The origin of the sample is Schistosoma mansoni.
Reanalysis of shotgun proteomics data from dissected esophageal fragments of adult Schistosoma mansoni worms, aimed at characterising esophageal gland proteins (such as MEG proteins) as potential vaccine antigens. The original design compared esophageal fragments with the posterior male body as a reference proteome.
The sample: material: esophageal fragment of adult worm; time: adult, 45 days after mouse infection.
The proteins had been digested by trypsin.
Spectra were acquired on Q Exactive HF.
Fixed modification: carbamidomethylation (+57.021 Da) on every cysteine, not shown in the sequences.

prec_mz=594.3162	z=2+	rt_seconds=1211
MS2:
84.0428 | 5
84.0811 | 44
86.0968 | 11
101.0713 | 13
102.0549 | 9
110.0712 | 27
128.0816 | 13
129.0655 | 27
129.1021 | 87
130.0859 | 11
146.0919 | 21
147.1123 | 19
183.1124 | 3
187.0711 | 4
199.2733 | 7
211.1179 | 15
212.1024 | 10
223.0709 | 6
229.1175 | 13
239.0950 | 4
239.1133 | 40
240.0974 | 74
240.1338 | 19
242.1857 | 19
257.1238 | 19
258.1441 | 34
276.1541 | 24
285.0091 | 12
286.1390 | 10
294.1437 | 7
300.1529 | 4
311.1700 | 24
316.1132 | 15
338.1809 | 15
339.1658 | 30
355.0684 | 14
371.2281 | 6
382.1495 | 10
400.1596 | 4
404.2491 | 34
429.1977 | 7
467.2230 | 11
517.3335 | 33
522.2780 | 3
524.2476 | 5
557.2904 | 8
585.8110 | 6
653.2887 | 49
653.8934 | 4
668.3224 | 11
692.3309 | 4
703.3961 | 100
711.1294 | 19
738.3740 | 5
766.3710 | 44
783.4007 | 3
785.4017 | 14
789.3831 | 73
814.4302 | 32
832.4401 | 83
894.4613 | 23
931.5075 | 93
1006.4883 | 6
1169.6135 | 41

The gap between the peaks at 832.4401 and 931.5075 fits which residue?
The gap equals 99.0674 and corresponds to valine (V), which has a residue mass of 99.0684.

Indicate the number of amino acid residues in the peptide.
10 amino acid residues.

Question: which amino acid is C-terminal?
K, that is, lysine.

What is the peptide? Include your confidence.
1. QQVEGELKEK, confident

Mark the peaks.
84.0428: immonium E-H2O | 84.0811: immonium K-NH3 | 86.0968: immonium L/I | 101.0713: a1 | 102.0549: immonium E | 129.1021: y1-H2O | 130.0859: y1-NH3 | 147.1123: y1 | 187.0711: int. EG | 229.1175: int. VE | 239.1133: b2-H2O | 240.0974: b2-NH3 | 242.1857: int. LK | 257.1238: b2 | 258.1441: y2-H2O | 276.1541: y2 | 286.1390: int. VEG | 300.1529: int. GEL | 316.1132: int. EGE | 338.1809: b3-H2O | 339.1658: b3-NH3 | 371.2281: int. ELK | 404.2491: y3 | 429.1977: int. EGEL | 467.2230: b4-H2O | 517.3335: y4 | 524.2476: b5-H2O | 653.2887: b6-H2O | 703.3961: y6 | 766.3710: b7-H2O | 814.4302: y7-H2O | 832.4401: y7 | 894.4613: b8-H2O | 931.5075: y8